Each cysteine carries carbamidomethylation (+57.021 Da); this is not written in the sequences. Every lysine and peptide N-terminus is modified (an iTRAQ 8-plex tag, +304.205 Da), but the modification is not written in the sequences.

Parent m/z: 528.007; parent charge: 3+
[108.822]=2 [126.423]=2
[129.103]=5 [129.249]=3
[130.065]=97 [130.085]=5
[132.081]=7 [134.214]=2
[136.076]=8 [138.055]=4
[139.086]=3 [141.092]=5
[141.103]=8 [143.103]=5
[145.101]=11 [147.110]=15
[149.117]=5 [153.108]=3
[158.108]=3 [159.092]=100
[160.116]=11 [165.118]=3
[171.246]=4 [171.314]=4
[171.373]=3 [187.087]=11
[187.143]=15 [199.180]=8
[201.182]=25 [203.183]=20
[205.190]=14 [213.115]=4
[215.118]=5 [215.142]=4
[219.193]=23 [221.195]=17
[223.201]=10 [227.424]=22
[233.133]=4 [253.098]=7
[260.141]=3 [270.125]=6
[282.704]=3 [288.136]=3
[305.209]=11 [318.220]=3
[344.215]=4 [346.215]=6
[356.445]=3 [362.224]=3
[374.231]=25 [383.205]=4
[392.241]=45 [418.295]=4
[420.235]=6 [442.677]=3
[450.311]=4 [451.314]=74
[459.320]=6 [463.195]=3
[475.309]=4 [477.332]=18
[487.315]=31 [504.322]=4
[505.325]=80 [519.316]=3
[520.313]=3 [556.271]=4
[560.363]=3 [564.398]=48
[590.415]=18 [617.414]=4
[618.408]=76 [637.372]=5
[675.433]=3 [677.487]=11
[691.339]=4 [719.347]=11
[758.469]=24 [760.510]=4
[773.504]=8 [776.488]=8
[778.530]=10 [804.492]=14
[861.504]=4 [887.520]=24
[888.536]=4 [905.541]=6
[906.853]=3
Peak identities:
m/z 451.314: y1
m/z 564.398: y2
m/z 282.704: y2^2+
m/z 677.487: y3
m/z 778.530: y4
m/z 392.241: b1
m/z 505.325: b2
m/z 618.408: b3
m/z 804.492: b4
m/z 905.541: b5
m/z 760.510: y4-H2O
m/z 487.315: b2-H2O
m/z 887.520: b5-H2O
m/z 477.332: a2
m/z 590.415: a3
m/z 776.488: a4
m/z 159.092: imm W
m/z 305.209: intact tag
Leading candidate: SLIWTLLK - very high
Molecular formula: C62[13C]14H128N16[15N]2O17 | Calculated monoisotopic mass: 1581.0115 Da | Share of listed intensity explained: 50% | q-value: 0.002 | Order taken from the database: none

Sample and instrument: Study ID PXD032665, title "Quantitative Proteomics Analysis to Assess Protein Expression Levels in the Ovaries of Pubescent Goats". Organism of origin: Capra hircus. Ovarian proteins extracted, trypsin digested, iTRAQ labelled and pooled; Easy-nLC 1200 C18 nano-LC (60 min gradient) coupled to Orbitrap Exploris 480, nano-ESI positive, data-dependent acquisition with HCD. Recorded for this sample: strain: Anhui white goat; material: ovary; itraq mix: prepubertal and pubertal ovaries. Digestion of the proteins employed trypsin.